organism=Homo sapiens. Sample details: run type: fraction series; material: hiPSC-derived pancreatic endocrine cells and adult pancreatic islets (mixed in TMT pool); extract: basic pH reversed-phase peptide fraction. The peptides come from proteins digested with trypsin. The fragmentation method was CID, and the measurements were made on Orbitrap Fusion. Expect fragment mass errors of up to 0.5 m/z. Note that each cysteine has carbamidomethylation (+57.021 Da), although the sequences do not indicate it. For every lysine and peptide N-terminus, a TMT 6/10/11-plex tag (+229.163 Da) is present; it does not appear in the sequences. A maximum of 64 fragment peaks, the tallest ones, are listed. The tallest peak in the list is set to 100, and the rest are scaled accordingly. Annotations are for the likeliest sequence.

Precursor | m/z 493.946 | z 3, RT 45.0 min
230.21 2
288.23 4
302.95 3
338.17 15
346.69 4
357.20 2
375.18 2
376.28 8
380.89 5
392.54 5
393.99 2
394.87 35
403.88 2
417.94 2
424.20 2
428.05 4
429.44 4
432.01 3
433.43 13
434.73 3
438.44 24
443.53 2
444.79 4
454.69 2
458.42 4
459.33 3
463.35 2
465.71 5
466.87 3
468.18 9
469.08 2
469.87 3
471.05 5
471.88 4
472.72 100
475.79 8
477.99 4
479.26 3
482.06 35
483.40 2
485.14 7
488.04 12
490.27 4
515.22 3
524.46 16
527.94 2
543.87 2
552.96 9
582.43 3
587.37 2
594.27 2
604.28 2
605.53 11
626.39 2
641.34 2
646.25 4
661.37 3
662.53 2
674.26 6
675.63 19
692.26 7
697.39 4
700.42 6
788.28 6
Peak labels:
376.28,y1
433.43,y2
605.53,y4
604.28,b3
675.63,b4
394.87,b5^2
438.44,b6^2
524.46,b8^2
552.96,b9^2
488.04,p-18^3
Interpretation: NIM[Oxidation]ALSDGGK
How sure: 0.99
Formula: C57[13C]8H112N14[15N]2O20S | Order not fixed by the main ion series: N1-M3, D7-G8